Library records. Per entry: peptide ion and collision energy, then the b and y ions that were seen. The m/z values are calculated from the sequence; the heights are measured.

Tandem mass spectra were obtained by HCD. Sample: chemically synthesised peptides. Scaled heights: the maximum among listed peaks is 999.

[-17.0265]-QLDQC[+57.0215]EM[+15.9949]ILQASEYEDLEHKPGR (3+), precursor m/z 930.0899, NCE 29
(175.119, 150) y1
(225.123, 130) b2
(232.140, 70) y2
(297.677, 50) y5(2+)
(329.193, 999) y3
(340.150, 290) b3
(418.741, 90) y7(2+)
(457.288, 310) y4
(468.209, 380) b4
(476.254, 80) y8(2+)
(540.775, 30) y9(2+)
(594.347, 290) y5
(622.307, 110) y10(2+)
(628.240, 280) b5
(686.828, 80) y11(2+)
(723.390, 180) y6
(730.344, 350) y12(2+)
(757.282, 170) b6
(765.863, 639) y13(2+)
(829.892, 559) y14(2+)
(836.474, 210) y7
(886.434, 819) y15(2+)
(904.318, 210) b7
(942.976, 320) y16(2+)
(951.501, 150) y8
(1016.494, 260) y17(2+)
(1080.543, 160) y9
(1081.015, 190) y18(2+)
(1161.031, 220) y19(2+)
(1243.607, 170) y10
(1372.649, 70) y11
(1459.681, 180) y12
(1530.718, 160) y13

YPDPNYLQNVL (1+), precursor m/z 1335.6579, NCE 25
(587.246, 220) b5
(750.309, 390) b6
(863.393, 529) b7
(960.515, 350) y8
(991.452, 500) b8
(1075.542, 100) y9
(1105.495, 330) b9
(1172.595, 100) y10
(1204.563, 999) b10

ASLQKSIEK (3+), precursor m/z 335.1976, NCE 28
(147.113, 999) y1
(159.076, 160) b2
(276.155, 200) y2
(366.716, 160) y6(2+)
(423.258, 380) y7(2+)
(466.774, 470) y8(2+)
(476.271, 619) y4
(604.366, 819) y5
(732.425, 569) y6

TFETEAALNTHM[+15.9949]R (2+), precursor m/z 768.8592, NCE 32
(175.119, 100) y1
(249.123, 999) b2
(322.154, 150) y2
(378.166, 380) b3
(394.198, 20) y6(2+)
(429.716, 30) y7(2+)
(459.213, 140) y3
(465.235, 80) y8(2+)
(479.214, 120) b4
(529.756, 50) y9(2+)
(560.261, 170) y4
(580.280, 180) y10(2+)
(608.256, 70) b5
(644.801, 150) y11(2+)
(674.304, 430) y5
(679.293, 60) b6
(718.335, 70) y12(2+)
(750.330, 60) b7
(787.388, 470) y6
(858.425, 569) y7
(863.415, 20) b8
(929.462, 669) y8
(977.457, 50) b9
(1058.505, 330) y9
(1078.505, 50) b10
(1159.552, 430) y10
(1215.564, 20) b11
(1288.595, 300) y11
(1435.663, 10) y12

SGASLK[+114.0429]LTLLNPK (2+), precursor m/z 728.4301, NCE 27
(145.061, 50) b2
(147.113, 80) y1
(216.098, 100) b3
(244.166, 679) y2
(303.130, 160) b4
(358.208, 440) y3
(416.214, 160) b5
(471.293, 220) y4
(520.827, 140) y8(2+)
(577.369, 250) y9(2+)
(584.377, 250) y5
(620.885, 370) y10(2+)
(656.403, 180) y11(2+)
(658.352, 400) b6
(684.914, 70) y12(2+)
(685.424, 629) y6
(771.436, 250) b7
(798.508, 999) y7
(985.568, 140) b9
(1040.646, 839) y8
(1098.652, 280) b10
(1153.730, 180) y9
(1212.695, 370) b11
(1240.762, 120) y10

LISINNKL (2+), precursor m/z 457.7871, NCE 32
(132.102, 70) y1
(227.175, 320) b2
(260.197, 200) y2
(314.207, 50) b3
(374.240, 170) y3
(488.283, 320) y4
(601.367, 90) y5
(688.399, 999) y6
(783.472, 40) b7
(801.483, 140) y7

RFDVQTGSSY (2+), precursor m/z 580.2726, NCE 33
(182.081, 999) y1
(269.113, 809) y2
(304.177, 40) b2
(323.669, 90) b5(2+)
(356.145, 50) y3
(374.193, 70) b6(2+)
(413.167, 10) y4
(419.204, 500) b3
(446.220, 10) b8(2+)
(514.214, 50) y5
(518.272, 509) b4
(646.331, 889) b5
(747.378, 270) b6
(804.400, 490) b7
(891.432, 529) b8
(978.464, 300) b9

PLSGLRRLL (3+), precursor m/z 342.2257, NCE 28
(132.102, 40) y1
(211.144, 20) b2
(364.250, 20) y6(2+)
(407.767, 799) y7(2+)
(447.288, 10) b8(2+)
(464.309, 999) y8(2+)

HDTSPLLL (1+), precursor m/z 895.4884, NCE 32
(245.186, 100) y2
(253.093, 999) b2
(354.141, 360) b3
(441.173, 779) b4
(455.323, 340) y4
(538.226, 90) b5
(542.355, 50) y5
(651.310, 529) b6
(764.394, 569) b7